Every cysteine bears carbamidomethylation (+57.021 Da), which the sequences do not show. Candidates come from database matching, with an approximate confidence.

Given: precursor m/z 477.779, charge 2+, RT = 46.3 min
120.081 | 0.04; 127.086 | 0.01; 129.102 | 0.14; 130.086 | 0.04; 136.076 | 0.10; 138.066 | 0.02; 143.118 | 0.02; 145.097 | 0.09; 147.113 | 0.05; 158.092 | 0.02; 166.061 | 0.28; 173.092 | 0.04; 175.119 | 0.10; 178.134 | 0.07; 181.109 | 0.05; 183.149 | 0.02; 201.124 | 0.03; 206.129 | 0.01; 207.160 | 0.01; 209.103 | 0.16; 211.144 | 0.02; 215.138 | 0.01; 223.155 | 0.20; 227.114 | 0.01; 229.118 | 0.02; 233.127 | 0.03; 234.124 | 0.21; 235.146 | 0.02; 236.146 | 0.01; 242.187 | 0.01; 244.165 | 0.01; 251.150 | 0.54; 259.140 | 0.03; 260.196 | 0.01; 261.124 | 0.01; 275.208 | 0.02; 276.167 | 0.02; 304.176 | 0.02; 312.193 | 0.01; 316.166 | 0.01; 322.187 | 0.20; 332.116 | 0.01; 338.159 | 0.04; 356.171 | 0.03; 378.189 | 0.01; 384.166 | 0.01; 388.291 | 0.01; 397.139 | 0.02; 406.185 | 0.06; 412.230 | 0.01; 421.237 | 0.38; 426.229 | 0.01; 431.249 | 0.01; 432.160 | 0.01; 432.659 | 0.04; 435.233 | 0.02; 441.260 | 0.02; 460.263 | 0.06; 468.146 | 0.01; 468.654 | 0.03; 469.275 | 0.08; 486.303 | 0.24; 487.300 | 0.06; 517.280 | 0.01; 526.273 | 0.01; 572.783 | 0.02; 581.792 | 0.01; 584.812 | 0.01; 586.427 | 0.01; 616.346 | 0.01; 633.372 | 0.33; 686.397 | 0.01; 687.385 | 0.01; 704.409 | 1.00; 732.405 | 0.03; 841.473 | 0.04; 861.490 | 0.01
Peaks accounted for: {"y1": 175.12, "y2": 276.17, "y4": 486.30, "y5": 633.37, "y6": 704.41, "y7": 841.47, "y7++": 421.24, "b2": 251.15, "b3": 322.19, "y1-NH3": 158.09, "y2-NH3": 259.14, "y5-NH3": 616.35, "y6-H2O": 686.40, "y6-NH3": 687.39, "y7-H2O++": 412.23, "b3-H2O": 304.18, "a2": 223.16, "int. HA-CO": 181.11, "int. PI-CO": 183.15, "int. HA": 209.10, "int. PI": 211.14, "int. IT": 215.14, "int. PIT": 312.19, "int. AFP": 316.17, "int. HAF": 356.17, "immonium F": 120.08}
Sequences that fit:
  LHAFPITR, 99%
Calculated monoisotopic mass: 953.5447 Da
Bond coverage: 6 of 7
Neutral mass: 953.543 Da
Cleavage: one end was not made by the enzyme

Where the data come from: The analysed material came from Dicentrarchus labrax. Conditions of this sample: material: blood serum. Proteins were cut into peptides with trypsin. What were the spectra measured on? Orbitrap Exploris 480.